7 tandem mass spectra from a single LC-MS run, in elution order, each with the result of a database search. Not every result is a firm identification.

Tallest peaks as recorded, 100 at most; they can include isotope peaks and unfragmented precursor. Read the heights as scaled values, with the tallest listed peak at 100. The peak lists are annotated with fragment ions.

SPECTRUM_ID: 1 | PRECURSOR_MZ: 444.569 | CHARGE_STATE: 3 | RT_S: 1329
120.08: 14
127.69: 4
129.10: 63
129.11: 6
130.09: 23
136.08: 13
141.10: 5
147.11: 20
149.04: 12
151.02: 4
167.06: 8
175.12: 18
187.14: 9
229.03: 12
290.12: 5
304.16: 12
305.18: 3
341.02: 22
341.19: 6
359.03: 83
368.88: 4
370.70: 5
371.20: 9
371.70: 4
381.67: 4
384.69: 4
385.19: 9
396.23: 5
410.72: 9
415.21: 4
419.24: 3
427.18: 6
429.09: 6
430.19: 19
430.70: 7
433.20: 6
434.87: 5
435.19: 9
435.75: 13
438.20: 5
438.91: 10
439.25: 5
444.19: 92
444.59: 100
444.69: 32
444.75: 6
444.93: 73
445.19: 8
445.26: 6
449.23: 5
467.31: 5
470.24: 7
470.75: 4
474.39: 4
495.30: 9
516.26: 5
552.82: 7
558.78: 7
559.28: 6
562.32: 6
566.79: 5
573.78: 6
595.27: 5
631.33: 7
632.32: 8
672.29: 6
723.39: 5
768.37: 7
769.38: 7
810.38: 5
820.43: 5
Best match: not identified

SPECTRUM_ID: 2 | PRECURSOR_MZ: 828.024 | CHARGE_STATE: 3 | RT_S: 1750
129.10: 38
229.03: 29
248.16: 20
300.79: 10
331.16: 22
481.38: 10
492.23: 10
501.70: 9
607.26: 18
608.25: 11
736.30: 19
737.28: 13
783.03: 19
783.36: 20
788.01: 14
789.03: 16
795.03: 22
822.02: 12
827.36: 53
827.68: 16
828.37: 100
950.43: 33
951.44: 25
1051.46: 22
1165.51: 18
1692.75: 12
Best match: unidentified

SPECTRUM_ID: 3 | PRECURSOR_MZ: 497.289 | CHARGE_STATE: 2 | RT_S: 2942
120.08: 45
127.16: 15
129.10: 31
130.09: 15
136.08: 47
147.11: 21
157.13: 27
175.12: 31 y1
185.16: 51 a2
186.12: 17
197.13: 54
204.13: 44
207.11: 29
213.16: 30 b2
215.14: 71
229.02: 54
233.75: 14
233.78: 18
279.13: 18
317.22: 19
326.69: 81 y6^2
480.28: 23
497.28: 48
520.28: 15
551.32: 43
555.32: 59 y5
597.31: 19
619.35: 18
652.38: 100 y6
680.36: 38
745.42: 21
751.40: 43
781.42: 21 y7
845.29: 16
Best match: VLEPPVPSR
Posterior probability: 75%
Probable co-eluting peptide: EIAEAYLGK (2+, m/z 497.26): y1 147.11, y2 204.13, y4 480.28, y5 551.32, y6 680.36, y7 751.40

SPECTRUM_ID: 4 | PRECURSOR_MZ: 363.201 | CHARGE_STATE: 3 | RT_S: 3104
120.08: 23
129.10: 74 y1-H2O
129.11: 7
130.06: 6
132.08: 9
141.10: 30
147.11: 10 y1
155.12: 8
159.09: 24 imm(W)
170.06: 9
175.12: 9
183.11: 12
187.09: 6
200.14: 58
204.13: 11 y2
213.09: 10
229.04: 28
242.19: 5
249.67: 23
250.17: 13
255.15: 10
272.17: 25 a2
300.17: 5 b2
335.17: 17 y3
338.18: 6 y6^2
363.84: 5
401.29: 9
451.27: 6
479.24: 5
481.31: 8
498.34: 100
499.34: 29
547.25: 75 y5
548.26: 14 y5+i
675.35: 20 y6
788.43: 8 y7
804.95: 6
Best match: LWLKPDMGK
Posterior probability: 85%
Share of listed intensity explained: 40%; Species: Homo sapiens; Order taken from the database: L1-W2, P5-D6

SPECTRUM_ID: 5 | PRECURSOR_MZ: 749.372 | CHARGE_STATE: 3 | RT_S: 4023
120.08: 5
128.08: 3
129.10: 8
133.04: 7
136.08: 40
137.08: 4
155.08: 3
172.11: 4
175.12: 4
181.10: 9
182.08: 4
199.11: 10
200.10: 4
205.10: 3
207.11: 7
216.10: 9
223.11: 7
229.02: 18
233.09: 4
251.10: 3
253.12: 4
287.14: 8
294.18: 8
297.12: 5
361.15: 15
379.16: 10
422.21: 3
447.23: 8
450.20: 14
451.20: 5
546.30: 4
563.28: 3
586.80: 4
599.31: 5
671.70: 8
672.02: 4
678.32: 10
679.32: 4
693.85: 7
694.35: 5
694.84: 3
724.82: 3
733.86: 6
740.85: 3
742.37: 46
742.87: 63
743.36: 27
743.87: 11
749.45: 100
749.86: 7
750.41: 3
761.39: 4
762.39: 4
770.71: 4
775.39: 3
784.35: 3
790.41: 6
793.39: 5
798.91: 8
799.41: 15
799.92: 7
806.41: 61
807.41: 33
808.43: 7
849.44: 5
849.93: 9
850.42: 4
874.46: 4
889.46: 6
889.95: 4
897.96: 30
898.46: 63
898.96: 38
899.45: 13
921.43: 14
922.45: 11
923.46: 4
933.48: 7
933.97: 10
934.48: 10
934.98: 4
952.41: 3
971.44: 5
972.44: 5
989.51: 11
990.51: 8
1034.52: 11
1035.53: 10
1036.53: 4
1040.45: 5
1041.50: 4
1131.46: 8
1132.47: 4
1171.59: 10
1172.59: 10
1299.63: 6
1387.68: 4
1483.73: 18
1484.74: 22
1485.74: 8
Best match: no peptide assigned

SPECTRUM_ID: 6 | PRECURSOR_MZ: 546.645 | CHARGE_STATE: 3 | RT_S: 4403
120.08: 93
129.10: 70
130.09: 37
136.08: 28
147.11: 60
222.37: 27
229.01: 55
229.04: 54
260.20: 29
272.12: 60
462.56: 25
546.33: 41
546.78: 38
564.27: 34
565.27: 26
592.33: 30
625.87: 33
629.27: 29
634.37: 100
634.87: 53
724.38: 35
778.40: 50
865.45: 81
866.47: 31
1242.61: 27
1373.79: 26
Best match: no peptide assigned

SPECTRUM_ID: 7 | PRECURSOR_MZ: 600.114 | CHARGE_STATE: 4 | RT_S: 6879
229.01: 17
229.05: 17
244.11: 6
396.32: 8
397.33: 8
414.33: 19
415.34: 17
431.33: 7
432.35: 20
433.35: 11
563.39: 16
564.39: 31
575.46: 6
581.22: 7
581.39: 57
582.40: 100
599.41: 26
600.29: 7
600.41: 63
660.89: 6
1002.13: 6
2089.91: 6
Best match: no reliable match

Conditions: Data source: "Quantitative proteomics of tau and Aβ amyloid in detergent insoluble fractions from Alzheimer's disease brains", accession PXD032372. Species: Homo sapiens. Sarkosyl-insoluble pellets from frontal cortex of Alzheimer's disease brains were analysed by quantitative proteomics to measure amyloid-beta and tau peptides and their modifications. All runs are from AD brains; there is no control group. Experimental condition: material: frontal cortex; clinical group: Alzheimer's disease. Digest: trypsin. Which instrument and fragmentation? Orbitrap Eclipse and HCD.